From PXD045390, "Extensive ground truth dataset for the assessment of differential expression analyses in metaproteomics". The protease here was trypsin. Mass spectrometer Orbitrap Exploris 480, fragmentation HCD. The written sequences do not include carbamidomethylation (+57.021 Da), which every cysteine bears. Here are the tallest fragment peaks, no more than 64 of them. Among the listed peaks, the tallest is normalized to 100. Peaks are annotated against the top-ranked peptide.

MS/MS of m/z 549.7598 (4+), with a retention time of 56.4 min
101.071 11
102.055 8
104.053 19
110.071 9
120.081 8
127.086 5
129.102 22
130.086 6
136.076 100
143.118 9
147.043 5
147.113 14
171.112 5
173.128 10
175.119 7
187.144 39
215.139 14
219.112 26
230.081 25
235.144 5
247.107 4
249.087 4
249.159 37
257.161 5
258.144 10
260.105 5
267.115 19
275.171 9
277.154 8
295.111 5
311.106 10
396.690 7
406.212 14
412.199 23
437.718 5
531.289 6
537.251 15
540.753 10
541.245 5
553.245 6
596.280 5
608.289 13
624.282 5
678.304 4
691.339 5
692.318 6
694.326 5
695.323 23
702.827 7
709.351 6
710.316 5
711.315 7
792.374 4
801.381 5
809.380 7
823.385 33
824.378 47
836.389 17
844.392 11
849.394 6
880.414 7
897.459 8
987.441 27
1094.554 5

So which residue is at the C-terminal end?
K, lysine.

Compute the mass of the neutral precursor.
Applying (m/z − 1.00728) × 4 yields 2195.010 Da.

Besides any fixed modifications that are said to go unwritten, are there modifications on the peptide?
Yes, the peptide is modified: oxidation on M2.

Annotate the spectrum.
101.071  imm. Q
102.055  imm. E
104.053  imm. M
110.071  imm. H
129.102  y1-H2O
130.086  y1-NH3
136.076  imm. Y
143.118  int(AV-CO)
147.113  y1
171.112  int(AV)
187.144  int(TI-CO)
215.139  int(TI)
247.107  b2-CH4SO
257.161  y2-H2O
258.144  y2-NH3
260.105  int(MQ)
275.171  y2
311.106  b2
396.690  y7++
406.212  y3
537.251  y4
596.280  b5
608.289  y5
695.323  y6
702.827  b12++
792.374  y7
824.378  b7
836.389  y15++
849.394  y8

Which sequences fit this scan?
YM(ox)TIAVEKHEEGPSAMMQK (99%)